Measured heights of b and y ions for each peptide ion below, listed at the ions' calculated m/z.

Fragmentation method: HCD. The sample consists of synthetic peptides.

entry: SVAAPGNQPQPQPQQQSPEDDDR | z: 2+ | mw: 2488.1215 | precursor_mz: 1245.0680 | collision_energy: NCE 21
Product m/z int         label
===================================
1080.981    100         y19(2+)
1116.499    27          y20(2+)
725.358     22          b8
1314.556    20          y11
1539.667    17          y13
746.295     16          y6
950.469     16          b10
1152.018    16          y21(2+)
1175.580    16          b12
1764.778    13          y15
833.327     12          y7
290.146     5           y2
1656.809    5           b16
1743.841    5           b17
405.173     4           y3
1089.444    4           y9
175.119     3           y1
258.145     3           b3
329.182     3           b4
597.299     3           b7
961.386     3           y8
520.200     2           y4
1400.692    2           b14
1528.750    2           b15
946.922     1           y16(2+)
1003.944    1           y17(2+)
$$$$

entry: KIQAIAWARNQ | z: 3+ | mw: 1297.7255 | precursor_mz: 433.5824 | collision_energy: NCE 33
Product m/z int         label
===================================
488.258     100         y4
674.337     83          y5
441.282     79          b4
745.374     48          y6
554.366     35          b5
147.076     26          y1
625.403     22          b6
417.220     19          y3
370.245     14          b3
242.186     13          b2
337.672     7           y5(2+)
261.119     2           y2
406.245     2           b7(2+)
519.814     2           b9(2+)
529.281     2           y9(2+)
576.835     2           b10(2+)
811.482     1           b7
$$$$

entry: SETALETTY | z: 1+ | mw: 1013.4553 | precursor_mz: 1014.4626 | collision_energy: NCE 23
Product m/z int         label
===================================
631.293     100         b6
732.341     74          b7
502.251     63          b5
833.389     46          b8
389.167     34          b4
626.303     23          y5
513.219     21          y4
798.388     14          y7
318.130     8           b3
384.177     8           y3
697.340     8           y6
283.129     7           y2
217.082     2           b2
$$$$

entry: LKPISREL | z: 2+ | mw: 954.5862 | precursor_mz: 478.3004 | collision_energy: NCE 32
Product m/z int         label
===================================
714.414     100         y6
357.711     23          y6(2+)
504.278     12          y4
617.362     9           y5
242.186     8           b2
421.758     3           y7(2+)
$$$$

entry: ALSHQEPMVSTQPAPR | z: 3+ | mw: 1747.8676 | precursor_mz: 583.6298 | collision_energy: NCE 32
Product m/z int         label
===================================
440.262     100         y4
756.400     33          y7
894.414     33          b8
666.321     26          b6
382.190     21          b7(2+)
669.368     13          y6
568.320     12          y5
993.482     11          b9
855.468     10          y8
220.634     9           y4(2+)
272.172     8           y2
537.278     7           b5
447.711     6           b8(2+)
497.245     6           b9(2+)
763.373     5           b7
343.209     4           y3
175.119     3           y1
185.128     3           b2
409.219     3           b4
739.364     3           y13(2+)
540.761     2           b10(2+)
1080.514    2           b10
333.664     1           b6(2+)
$$$$

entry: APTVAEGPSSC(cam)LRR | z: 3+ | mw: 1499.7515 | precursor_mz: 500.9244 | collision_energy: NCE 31
Product m/z int         label
===================================
566.780     100         y10(2+)
666.838     98          y12(2+)
616.314     66          y11(2+)
466.740     40          y8(2+)
531.261     25          y9(2+)
169.097     13          b2
715.364     13          y13(2+)
270.145     8           b3
175.119     7           y1
438.229     5           y7(2+)
369.213     4           b4
626.314     4           b7
$$$$

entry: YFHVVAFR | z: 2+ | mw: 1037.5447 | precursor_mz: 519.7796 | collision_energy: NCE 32
Product m/z int         label
===================================
364.714     100         y6(2+)
492.293     51          y4
591.361     49          y5
448.198     27          b3
728.420     25          y6
438.248     15          y7(2+)
393.224     10          y3
175.119     8           y1
547.266     3           b4
311.139     2           b2
322.187     2           y2
875.489     2           y7
$$$$